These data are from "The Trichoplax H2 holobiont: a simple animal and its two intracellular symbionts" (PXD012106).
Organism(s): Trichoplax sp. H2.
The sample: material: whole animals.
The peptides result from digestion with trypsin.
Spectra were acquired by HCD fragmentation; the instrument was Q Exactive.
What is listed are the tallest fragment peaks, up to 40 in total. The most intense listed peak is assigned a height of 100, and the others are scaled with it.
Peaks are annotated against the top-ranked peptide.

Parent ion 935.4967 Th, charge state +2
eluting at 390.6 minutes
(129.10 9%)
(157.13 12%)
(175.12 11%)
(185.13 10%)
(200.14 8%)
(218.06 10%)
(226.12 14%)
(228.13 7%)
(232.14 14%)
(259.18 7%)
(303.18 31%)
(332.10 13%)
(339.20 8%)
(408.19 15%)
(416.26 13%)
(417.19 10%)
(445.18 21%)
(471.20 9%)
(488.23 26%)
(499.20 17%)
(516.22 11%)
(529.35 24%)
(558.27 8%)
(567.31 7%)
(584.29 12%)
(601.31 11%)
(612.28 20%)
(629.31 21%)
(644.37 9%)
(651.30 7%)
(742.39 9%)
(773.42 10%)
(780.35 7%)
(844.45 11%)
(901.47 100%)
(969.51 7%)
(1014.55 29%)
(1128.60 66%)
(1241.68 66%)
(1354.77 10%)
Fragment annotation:
157.13 → a(2)
175.12 → y(1)
185.13 → b(2)
200.14 → int NI-CO
218.06 → int GC(+57.02)
228.13 → int NI
232.14 → y(2)
303.18 → y(3)
332.10 → int GC(+57.02)N
416.26 → y(4)
445.18 → int IGC(+57.02)N
499.20 → b(5)-NH3
516.22 → b(5)
529.35 → y(5)
601.31 → a(6)
612.28 → b(6)-NH3
629.31 → b(6)
644.37 → y(6)
742.39 → b(7)
773.42 → y(7)
844.45 → y(8)
901.47 → y(9)
969.51 → b(9)
1014.55 → y(10)
1128.60 → y(11)
1241.68 → y(12)
1354.77 → y(13)
Peptide matches:
1. AIGC(+57.02)NIINIGAEDLIAGR | almost certain, 99%
Mods: carbamidomethylation on C4
Chemical formula: C79H136N24O26S
Theoretical neutral mass: 1868.9778 Da
Explained intensity: 81%
Backbone bonds with an ion: 14 of 17
Source protein: Fimbrin (TRIADDRAFT_59479, B3S5U5)
Measured neutral mass: 1868.979 Da
Stretches of unproven order: A1-I2, G3-N5